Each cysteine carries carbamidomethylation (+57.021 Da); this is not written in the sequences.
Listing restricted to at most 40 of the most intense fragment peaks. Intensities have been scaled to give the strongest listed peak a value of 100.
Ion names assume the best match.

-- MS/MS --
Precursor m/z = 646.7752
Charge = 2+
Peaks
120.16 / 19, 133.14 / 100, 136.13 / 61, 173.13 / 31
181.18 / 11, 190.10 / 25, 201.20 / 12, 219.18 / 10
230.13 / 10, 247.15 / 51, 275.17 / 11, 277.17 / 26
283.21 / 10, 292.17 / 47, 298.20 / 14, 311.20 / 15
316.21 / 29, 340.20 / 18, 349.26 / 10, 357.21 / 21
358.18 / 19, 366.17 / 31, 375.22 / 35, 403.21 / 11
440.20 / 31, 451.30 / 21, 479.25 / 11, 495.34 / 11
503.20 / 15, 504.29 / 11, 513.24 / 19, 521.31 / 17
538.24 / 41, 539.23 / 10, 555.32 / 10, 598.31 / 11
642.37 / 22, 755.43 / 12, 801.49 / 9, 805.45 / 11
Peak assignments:
immonium F: 120.16
y1: 133.14
immonium Y: 136.13
a2: 173.13
y2: 190.10
b2: 201.20
y3-NH3: 230.13
y3: 247.15
b3-H2O: 298.20
b3: 316.21
y4-H2O: 357.21
y4: 375.22
a4: 451.30
b4: 479.25
y5: 538.24
y5 isotope: 539.23
a5: 598.31
b6: 755.43
Putative peptide: ISDYFEYQGGN
Confidence in the match: 0.99
Modifications: none | Chemical formula: C58H77N13O21 | Mass error: +0.1 ppm | Share of listed intensity explained: 58% | Backbone bonds with an ion: 8 of 10 | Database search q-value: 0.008 | Protein match: Serine/threonine-protein kinase tousled-like 1 (TLK1, Q9UKI8) | Neutral mass: 1291.536 Da | Stretches of unproven order: I1-S2, F5-E6

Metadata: The analysed material came from Homo sapiens. Proteolysis was carried out with trypsin. MS instrument: Orbitrap Fusion Lumos. Fragments were measured at unit resolution, so match them within 0.5 m/z.